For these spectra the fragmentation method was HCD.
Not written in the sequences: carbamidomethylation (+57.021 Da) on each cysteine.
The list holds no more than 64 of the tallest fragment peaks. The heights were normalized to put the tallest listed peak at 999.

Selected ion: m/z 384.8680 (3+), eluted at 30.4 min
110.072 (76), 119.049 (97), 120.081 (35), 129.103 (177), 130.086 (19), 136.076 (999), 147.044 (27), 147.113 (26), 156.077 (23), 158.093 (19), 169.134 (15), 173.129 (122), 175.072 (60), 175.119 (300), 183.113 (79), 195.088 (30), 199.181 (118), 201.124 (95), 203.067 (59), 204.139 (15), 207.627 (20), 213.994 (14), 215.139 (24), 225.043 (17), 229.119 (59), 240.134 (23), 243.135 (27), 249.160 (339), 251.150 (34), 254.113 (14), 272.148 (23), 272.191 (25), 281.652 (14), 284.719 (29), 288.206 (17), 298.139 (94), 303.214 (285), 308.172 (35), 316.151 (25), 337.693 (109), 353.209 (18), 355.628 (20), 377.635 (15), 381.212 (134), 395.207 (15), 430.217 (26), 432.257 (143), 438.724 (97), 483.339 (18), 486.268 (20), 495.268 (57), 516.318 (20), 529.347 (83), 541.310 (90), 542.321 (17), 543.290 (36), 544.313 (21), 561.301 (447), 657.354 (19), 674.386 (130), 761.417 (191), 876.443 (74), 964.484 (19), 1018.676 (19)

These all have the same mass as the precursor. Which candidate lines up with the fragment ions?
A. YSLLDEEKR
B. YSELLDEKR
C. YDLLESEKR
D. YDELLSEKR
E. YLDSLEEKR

YLDSLEEKR, candidate E. Totals of matched b and y ions: 6 for A, 4 for B, 6 for C, 4 for D and 11 for E.

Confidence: 99%
Explained peaks:
mz,ion
136.076,Y immonium
561.301,y4
249.160,a2
175.119,y1
303.214,y2
761.417,y6
432.257,y3
381.212,y6 2+
674.386,y5
173.129,int. SL-CO
337.693,y5 2+
438.724,y7 2+
201.124,int. SL
298.139,int. LDS-H2O
183.113,int. SL-H2O
876.443,y7
175.072,int. DS-CO
203.067,int. DS
229.119,int. LD
495.268,y8 2+
543.290,y4-H2O
243.135,int. LE
316.151,int. LDS
215.139,int. LE-CO
272.148,y4-H2O 2+
207.627,y3-H2O 2+
158.093,y1-NH3
657.354,y5-NH3